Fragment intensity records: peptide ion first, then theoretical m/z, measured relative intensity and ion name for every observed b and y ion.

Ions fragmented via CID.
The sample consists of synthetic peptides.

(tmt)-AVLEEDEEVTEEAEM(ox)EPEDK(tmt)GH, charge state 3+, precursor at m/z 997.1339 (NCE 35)
> 343.195,154 y4++
> 400.276,77 b2
> 456.243,436 y6++
> 513.360,77 b3
> 570.356,333 y3
> 594.282,103 y8++
> 642.402,180 b4
> 658.803,103 y9++
> 685.383,154 y4
> 694.322,128 y10++
> 758.843,103 y11++
> 771.445,128 b5
> 814.426,77 y5
> 823.364,180 y12++
> 873.888,282 y13++
> 886.472,205 b6
> 911.478,1000 y6
> 923.422,205 y14++
> 1015.515,205 b7
> 1040.521,231 y7
> 1052.465,51 y16++
> 1144.557,487 b8
> 1174.500,128 y18++
> 1187.556,154 y8
> 1243.625,590 b9
> 1295.563,51 y20++
> 1316.599,154 y9
> 1344.673,333 b10
> 1387.636,103 y10
> 1389.152,231 b20++
> 1417.662,385 b21++
> 1473.716,180 b11
> 1516.679,51 y11
> 1602.758,231 b12
> 1645.721,51 y12
> 1673.796,154 b13
> 1746.769,51 y13
> 1802.838,77 b14
> 1949.874,51 b15

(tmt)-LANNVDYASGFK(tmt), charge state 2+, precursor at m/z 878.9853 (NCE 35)
> 343.254,90 b1
> 376.276,397 y1
> 414.291,64 b2
> 508.766,13 y7++
> 523.344,51 y2
> 528.334,64 b3
> 580.366,115 y3
> 642.377,551 b4
> 667.398,205 y4
> 672.343,26 y10++
> 707.862,13 y11++
> 738.435,154 y5
> 741.446,167 b5
> 856.473,1000 b6
> 901.498,718 y6
> 1016.525,282 y7
> 1019.536,154 b7
> 1090.573,128 b8
> 1115.593,103 y8
> 1177.605,38 b9
> 1229.636,64 y9
> 1234.627,51 b10
> 1343.679,115 y10
> 1381.695,128 b11
> 1414.716,205 y11

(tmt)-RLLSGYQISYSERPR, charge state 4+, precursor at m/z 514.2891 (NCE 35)
> 175.119,60 y1
> 193.639,60 b1++
> 214.640,140 y3++
> 215.454,30 y5+++
> 250.181,20 b2++
> 272.172,130 y2
> 279.161,20 y4++
> 306.723,30 b3++
> 322.677,50 y5++
> 336.514,50 y8+++
> 350.239,60 b4++
> 378.750,90 b5++
> 386.271,30 b1
> 404.209,90 y6++
> 428.273,70 y3
> 433.554,20 y10+++
> 447.725,210 y7++
> 452.562,20 y11+++
> 460.282,400 b6++
> 481.572,20 y12+++
> 499.355,70 b2
> 504.267,280 y8++
> 524.311,1000 b7++
> 557.315,30 y4
> 568.296,330 y9++
> 580.853,410 b8++
> 594.995,390 b13+++
> 612.439,20 b3
> 624.369,430 b9++
> 627.346,540 b14+++
> 644.347,110 y5
> 649.828,80 y10++
> 678.339,230 y11++
> 705.901,80 b10++
> 721.855,290 y12++
> 749.417,50 b11++
> 756.493,20 b5
> 778.397,80 y13++
> 807.411,50 y6
> 813.938,210 b12++
> 834.939,40 y14++
> 891.989,10 b13++
> 894.443,40 y7
> 919.556,40 b6
> 1047.615,40 b7

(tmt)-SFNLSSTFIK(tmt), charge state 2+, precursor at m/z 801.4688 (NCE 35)
> 317.202,200 b1
> 376.276,860 y1
> 464.271,220 b2
> 489.360,370 y2
> 569.837,10 y8++
> 578.314,760 b3
> 636.428,450 y3
> 691.398,620 b4
> 737.476,390 y4
> 778.430,580 b5
> 824.508,500 y5
> 865.462,210 b6
> 911.540,1000 y6
> 966.509,260 b7
> 1024.624,430 y7
> 1113.578,430 b8
> 1138.667,360 y8
> 1226.662,630 b9
> 1285.735,230 y9

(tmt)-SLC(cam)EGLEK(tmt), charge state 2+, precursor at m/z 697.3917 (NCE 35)
> 317.202,250 b1
> 376.276,600 y1
> 402.737,110 y5++
> 430.286,210 b2
> 505.318,290 y2
> 539.294,10 y7++
> 590.317,350 b3
> 618.402,220 y3
> 675.424,1000 y4
> 719.360,570 b4
> 776.381,150 b5
> 804.466,270 y5
> 889.465,270 b6
> 964.497,450 y6
> 1018.508,580 b7
> 1077.581,300 y7

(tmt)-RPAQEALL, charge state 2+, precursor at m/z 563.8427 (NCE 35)
> 245.186,40 y2
> 341.714,50 b4++
> 386.271,90 b1
> 406.235,650 b5++
> 441.753,750 b6++
> 498.295,1000 b7++
> 682.420,40 b4
> 741.414,40 y7
> 811.462,70 b5
> 882.500,220 b6
> 995.584,50 b7

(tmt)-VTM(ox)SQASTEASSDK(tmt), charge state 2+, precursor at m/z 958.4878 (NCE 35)
> 329.239,205 b1
> 376.276,1000 y1
> 430.286,182 b2
> 491.303,125 y2
> 577.322,114 b3
> 578.335,193 y3
> 664.354,80 b4
> 665.367,318 y4
> 670.331,23 y11++
> 736.404,557 y5
> 792.412,216 b5
> 794.372,45 y13++
> 863.449,284 b6
> 865.446,239 y6
> 950.481,91 b7
> 966.494,125 y7
> 1051.529,102 b8
> 1053.526,591 y8
> 1124.563,432 y9
> 1180.572,273 b9
> 1251.609,193 b10
> 1252.622,239 y10
> 1338.641,80 b11
> 1339.654,318 y11
> 1425.673,34 b12
> 1486.689,68 y12
> 1540.700,898 b13
> 1587.737,307 y13

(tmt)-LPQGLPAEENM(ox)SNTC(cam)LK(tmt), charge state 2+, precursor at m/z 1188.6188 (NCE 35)
> 343.254,56 b1
> 376.276,111 y1
> 568.366,111 b3
> 625.387,167 b4
> 649.390,56 y3
> 738.471,611 b5
> 750.438,111 y4
> 819.887,111 y12++
> 864.481,56 y5
> 906.561,56 b7
> 951.513,111 y6
> 1017.495,1000 y16++
> 1035.604,167 b8
> 1098.548,56 y7
> 1164.646,111 b9
> 1212.591,111 y8
> 1278.689,56 b10
> 1341.634,111 y9
> 1470.677,56 y10
> 1638.766,778 y12
> 1808.872,56 y14

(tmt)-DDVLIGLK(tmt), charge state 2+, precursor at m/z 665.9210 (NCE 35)
> 345.197,210 b1
> 376.276,800 y1
> 460.224,1000 b2
> 489.360,510 y2
> 546.381,850 y3
> 559.292,480 b3
> 659.465,360 y4
> 672.377,350 b4
> 772.549,400 y5
> 785.461,550 b5
> 842.482,370 b6
> 871.618,720 y6
> 955.566,380 b7
> 986.645,190 y7

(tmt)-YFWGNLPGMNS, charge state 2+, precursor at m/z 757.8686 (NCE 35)
> 505.208,710 y5
> 540.302,50 b2
> 618.292,40 y6
> 726.381,80 b3
> 732.334,10 y7
> 783.403,10 b4
> 789.356,50 y8
> 897.446,60 b5
> 975.435,40 y9
> 1010.530,1000 b6
> 1295.644,70 b9

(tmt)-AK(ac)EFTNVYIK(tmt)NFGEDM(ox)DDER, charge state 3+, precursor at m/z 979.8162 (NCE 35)
> 301.207,10 b1
> 304.162,240 y2
> 419.188,150 y3
> 463.164,20 y7++
> 471.313,50 b2
> 531.295,80 b7++
> 534.215,20 y4
> 565.209,1000 y9++
> 600.355,80 b3
> 612.827,20 b8++
> 622.230,10 y10++
> 681.251,140 y5
> 747.424,80 b4
> 796.278,30 y6
> 800.859,50 y11++
> 848.472,420 b5
> 857.401,110 y12++
> 905.019,220 b11++
> 925.320,20 y7
> 938.933,100 y13++
> 962.514,180 b6
> 1007.064,50 b13++
> 1045.489,20 y15++
> 1061.583,90 b7
> 1071.585,180 b14++
> 1129.410,760 y9
> 1169.547,80 y17++
> 1202.617,50 b16++
> 1224.646,70 b8
> 1243.453,40 y10
> 1260.130,200 b17++
> 1317.644,750 b18++
> 1319.121,260 y19++
> 1337.730,70 b9
> 1382.165,150 b19++
> 1600.711,10 y11

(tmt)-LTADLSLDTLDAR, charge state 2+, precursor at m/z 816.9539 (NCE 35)
> 246.156,400 y2
> 343.254,160 b1
> 361.183,30 y3
> 444.302,110 b2
> 445.733,20 y8++
> 474.267,10 y4
> 515.339,90 b3
> 575.315,790 y5
> 630.366,1000 b4
> 690.342,60 y6
> 743.450,210 b5
> 803.426,40 y7
> 830.482,150 b6
> 890.458,130 y8
> 943.566,90 b7
> 1003.542,740 y9
> 1058.593,920 b8
> 1118.569,110 y10
> 1159.641,60 b9
> 1189.606,120 y11
> 1272.725,60 b10
> 1290.654,280 y12
> 1387.752,870 b11
> 1458.789,50 b12

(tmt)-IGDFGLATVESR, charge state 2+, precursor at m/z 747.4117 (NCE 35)
> 262.151,220 y2
> 343.254,90 b1
> 391.194,10 y3
> 400.276,50 b2
> 416.730,50 y8++
> 490.262,30 y4
> 515.303,1000 b3
> 591.310,50 y5
> 662.347,120 y6
> 719.393,110 b5
> 775.431,30 y7
> 832.452,210 y8
> 903.514,100 b7
> 979.521,860 y9
> 1004.561,70 b8
> 1094.548,30 y10
> 1103.630,50 b9
> 1151.569,200 y11
> 1232.672,300 b10
> 1319.704,60 b11